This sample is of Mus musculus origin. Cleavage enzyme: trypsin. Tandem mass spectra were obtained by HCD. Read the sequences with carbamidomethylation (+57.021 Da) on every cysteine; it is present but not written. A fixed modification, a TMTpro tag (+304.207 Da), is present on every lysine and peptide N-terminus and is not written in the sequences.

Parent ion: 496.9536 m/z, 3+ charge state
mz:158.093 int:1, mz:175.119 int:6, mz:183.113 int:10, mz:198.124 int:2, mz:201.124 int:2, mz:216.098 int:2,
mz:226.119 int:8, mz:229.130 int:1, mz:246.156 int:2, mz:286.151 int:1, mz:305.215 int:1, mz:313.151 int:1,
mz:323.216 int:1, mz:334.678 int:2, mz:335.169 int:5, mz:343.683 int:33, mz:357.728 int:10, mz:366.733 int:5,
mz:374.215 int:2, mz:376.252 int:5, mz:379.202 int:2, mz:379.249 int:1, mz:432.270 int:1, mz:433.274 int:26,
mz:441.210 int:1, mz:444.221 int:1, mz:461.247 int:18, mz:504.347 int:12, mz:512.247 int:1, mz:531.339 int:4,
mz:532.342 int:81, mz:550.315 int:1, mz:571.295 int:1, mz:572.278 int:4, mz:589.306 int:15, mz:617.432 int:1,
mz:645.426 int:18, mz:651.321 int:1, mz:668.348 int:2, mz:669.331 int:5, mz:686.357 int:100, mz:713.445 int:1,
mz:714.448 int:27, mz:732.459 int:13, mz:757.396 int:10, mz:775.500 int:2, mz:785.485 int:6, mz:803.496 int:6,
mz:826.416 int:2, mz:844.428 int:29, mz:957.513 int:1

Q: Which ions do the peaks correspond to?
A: y1 +R 175.119; y2 +A 246.156; y3 +Q 374.215; y4 +S 461.247; y5 +Q 589.306; y6 +P 686.357; y6^2 343.683; y7 +A 757.396; y7^2 379.202; y8 +S 844.428; y9 +I 957.513; b1 +A 376.252; b2 +G 433.274; b3 +V 532.342; b4 +I 645.426; b5 +S 732.459; b6 +A 803.496; y1-NH3 158.093; y2-NH3 229.130; y4-NH3 444.221; y5-H2O 571.295; y5-NH3 572.278; y5-H2O^2 286.151; y6-H2O 668.348; y6-NH3 669.331; y6-H2O^2 334.678; y6-NH3^2 335.169; y8-H2O 826.416; b5-H2O 714.448; b6-H2O 785.485; a3 504.347; a4 617.432; a6 775.500; internal-IS-H2O 183.113; internal-PQ-CO 198.124; internal-IS 201.124; internal-QS 216.098; internal-PQ 226.119; internal-PQS 313.151; internal-PQSQ 441.210; internal-PQSQA 512.247; whole tag 305.215

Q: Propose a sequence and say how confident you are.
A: AGVISAPQSQAR (firm)

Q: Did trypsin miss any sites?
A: None present.

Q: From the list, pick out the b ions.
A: b1, b2, b3, b4, b5 and b6.